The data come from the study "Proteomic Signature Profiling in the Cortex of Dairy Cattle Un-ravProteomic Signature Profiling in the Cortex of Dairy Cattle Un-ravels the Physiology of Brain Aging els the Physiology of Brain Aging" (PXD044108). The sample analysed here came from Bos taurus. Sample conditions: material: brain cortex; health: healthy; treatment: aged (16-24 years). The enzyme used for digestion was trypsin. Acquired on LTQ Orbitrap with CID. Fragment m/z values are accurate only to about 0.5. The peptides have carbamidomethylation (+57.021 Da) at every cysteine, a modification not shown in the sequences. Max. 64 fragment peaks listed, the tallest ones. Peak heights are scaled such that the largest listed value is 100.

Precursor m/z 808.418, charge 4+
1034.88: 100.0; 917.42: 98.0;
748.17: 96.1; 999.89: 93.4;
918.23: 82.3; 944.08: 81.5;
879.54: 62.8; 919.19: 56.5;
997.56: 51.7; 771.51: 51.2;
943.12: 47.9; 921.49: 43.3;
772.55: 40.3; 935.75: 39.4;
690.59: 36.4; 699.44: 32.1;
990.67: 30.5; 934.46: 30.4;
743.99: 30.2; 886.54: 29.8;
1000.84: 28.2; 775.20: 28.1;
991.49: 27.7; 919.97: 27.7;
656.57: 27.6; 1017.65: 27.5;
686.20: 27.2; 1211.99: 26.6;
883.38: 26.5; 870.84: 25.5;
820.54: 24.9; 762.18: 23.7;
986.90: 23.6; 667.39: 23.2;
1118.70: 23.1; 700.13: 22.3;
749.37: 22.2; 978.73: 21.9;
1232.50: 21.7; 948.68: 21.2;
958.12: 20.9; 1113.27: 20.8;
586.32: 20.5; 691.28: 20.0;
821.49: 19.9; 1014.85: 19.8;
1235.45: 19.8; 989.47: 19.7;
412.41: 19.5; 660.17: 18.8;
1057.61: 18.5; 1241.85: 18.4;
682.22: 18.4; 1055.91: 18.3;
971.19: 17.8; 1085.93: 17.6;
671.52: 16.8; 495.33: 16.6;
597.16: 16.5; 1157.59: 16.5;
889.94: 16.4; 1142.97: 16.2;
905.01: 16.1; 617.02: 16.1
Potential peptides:
1. KIKVDEFVTHSLPFDQINEAFDLMHAGK selected as M+1: 0.60
2. KIKVDEFVTHSLPFDQ(deam)INEAFDLMHAGK: 0.15
3. KIKVDEFVTHSLPFDQIN(deam)EAFDLMHAGK: 0.10
Source protein: Alcohol dehydrogenase class-3 (ADH5, Q3ZC42); Location: 339-366; Organism: Bos taurus
Assignments (top candidate):
1034.88: 100.0 = y27+++; 917.42: 98.0 = y16++;
748.17: 96.1 = b13++ or b19+++; 999.89: 93.4 = b17++;
918.23: 82.3 = unknown; 944.08: 81.5 = unknown;
879.54: 62.8 = unknown; 919.19: 56.5 = unknown;
997.56: 51.7 = unknown; 771.51: 51.2 = y7+;
943.12: 47.9 = b16++; 921.49: 43.3 = y24+++;
772.55: 40.3 = unknown; 935.75: 39.4 = unknown;
690.59: 36.4 = unknown; 699.44: 32.1 = b12++;
990.67: 30.5 = unknown; 934.46: 30.4 = unknown;
743.99: 30.2 = unknown; 886.54: 29.8 = unknown;
1000.84: 28.2 = unknown; 775.20: 28.1 = unknown;
991.49: 27.7 = unknown; 919.97: 27.7 = unknown;
656.57: 27.6 = y6+; 1017.65: 27.5 = unknown;
686.20: 27.2 = unknown; 1211.99: 26.6 = unknown;
883.38: 26.5 = unknown; 870.84: 25.5 = unknown;
820.54: 24.9 = unknown; 762.18: 23.7 = unknown;
986.90: 23.6 = unknown; 667.39: 23.2 = unknown;
1118.70: 23.1 = y10+; 700.13: 22.3 = unknown;
749.37: 22.2 = unknown; 978.73: 21.9 = unknown;
1232.50: 21.7 = y11+; 948.68: 21.2 = unknown;
958.12: 20.9 = unknown; 1113.27: 20.8 = unknown;
586.32: 20.5 = unknown; 691.28: 20.0 = unknown;
821.49: 19.9 = unknown; 1014.85: 19.8 = unknown;
1235.45: 19.8 = unknown; 989.47: 19.7 = y9+;
412.41: 19.5 = y4+; 660.17: 18.8 = unknown;
1057.61: 18.5 = unknown; 1241.85: 18.4 = unknown;
682.22: 18.4 = unknown; 1055.91: 18.3 = unknown;
971.19: 17.8 = unknown; 1085.93: 17.6 = y19++;
671.52: 16.8 = unknown; 495.33: 16.6 = y9++;
597.16: 16.5 = unknown; 1157.59: 16.5 = unknown;
889.94: 16.4 = unknown; 1142.97: 16.2 = unknown;
905.01: 16.1 = unknown; 617.02: 16.1 = y11++